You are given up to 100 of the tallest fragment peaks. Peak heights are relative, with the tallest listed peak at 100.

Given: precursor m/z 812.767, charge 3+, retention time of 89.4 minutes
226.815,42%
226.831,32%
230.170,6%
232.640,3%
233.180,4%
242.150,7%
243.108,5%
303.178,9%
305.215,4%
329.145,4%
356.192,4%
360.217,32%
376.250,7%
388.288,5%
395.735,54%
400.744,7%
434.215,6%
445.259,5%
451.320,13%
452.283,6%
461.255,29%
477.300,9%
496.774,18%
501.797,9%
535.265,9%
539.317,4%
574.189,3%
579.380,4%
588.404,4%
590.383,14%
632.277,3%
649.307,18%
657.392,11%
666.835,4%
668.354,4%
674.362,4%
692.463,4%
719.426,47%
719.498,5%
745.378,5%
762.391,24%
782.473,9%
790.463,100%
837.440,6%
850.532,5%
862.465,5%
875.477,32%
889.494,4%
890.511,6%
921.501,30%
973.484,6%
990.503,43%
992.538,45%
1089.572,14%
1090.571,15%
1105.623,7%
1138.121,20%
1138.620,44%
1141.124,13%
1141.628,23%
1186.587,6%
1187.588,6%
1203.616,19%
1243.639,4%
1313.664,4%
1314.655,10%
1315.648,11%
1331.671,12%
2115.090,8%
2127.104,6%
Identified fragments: 790.463 (b5); 719.426 (b4); 992.538 (b7); 990.503 (y8); 875.477 (y7); 921.501 (b6); 762.391 (y6); 1203.616 (y10); 649.307 (y5); 1090.571 (y9+i); 1089.572 (y9); 590.383 (b3); 1331.671 (y11); 1315.648 (y11-17+i); 1314.655 (y11-17); 535.265 (y4); 303.178 (y2); 477.300 (b2); 376.250 (b1); 1105.623 (b8); 242.150 (internal LQ); 434.215 (y3); 1187.588 (y10-17+i); 973.484 (y8-17); 1186.587 (y10-17); 243.108 (internal QN); 305.215 (cleaved tag); 356.192 (internal LQN); 329.145 (internal NVD); 1313.664 (y11-18); 632.277 (y5-17)
Proposed sequence: (tmtpro)-ATLEAMALQNVDILNTMQR (confidence 0.99)
Elemental formula: C97[13C]7H179N27[15N]2O33S2
Monoisotopic mass: 2435.2837 Da
Cleavages seen: 17 of 18
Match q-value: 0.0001

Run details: The sample is from Bdellovibrio bacteriovorus HD100. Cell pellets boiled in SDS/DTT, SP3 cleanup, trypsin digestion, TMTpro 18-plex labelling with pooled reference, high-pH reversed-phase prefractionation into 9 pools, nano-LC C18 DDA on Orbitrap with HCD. The digest was prepared with trypsin. The experiment used Orbitrap Fusion Lumos as its mass spectrometer.